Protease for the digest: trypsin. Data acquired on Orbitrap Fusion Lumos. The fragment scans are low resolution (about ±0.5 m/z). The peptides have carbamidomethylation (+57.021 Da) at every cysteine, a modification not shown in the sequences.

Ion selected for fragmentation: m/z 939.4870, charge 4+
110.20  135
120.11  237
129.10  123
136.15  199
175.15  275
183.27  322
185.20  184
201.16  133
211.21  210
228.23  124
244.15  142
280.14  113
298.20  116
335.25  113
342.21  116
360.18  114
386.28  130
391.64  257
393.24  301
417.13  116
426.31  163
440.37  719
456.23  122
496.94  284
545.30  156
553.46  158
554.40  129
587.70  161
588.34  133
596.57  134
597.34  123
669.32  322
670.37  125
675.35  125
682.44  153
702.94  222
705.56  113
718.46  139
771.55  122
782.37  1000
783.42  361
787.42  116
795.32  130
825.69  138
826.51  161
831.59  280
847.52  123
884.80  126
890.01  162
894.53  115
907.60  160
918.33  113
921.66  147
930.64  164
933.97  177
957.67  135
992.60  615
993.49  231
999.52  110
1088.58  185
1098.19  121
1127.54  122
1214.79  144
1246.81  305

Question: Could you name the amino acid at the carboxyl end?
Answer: R, that is, arginine.

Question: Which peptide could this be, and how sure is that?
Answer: HIGM[Oxidation]VDLPLLSAPSLQQQLVGHPSANM[Oxidation]TLEQLER [0.99]

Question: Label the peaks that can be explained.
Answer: y1 (175.15) | y3 (417.13) | y4 (545.30) | y6 (787.42) | y12²⁺ (702.94) | y13²⁺ (771.55) | y19²⁺ (1098.19) | y22²⁺ (1246.81) | y22³⁺ (831.59) | b4²⁺ (228.23) | b6 (669.32) | b6²⁺ (335.25) | b7 (782.37) | b7²⁺ (391.64) | b8²⁺ (440.37) | b9 (992.60) | b9²⁺ (496.94) | b10²⁺ (553.46) | a3 (280.14) | b6 M+1 (670.37) | b7 M+1 (783.42) | b9 M+1 (993.49)

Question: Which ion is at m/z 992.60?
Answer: Ion: b9. m/z: 992.60. Corresponds to the first 9 residues (HIGMVDLPL), charge 1+.

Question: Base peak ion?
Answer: Ion b7 is the peak at m/z 782.37: the first 7 residues (HIGMVDL), charge 1+.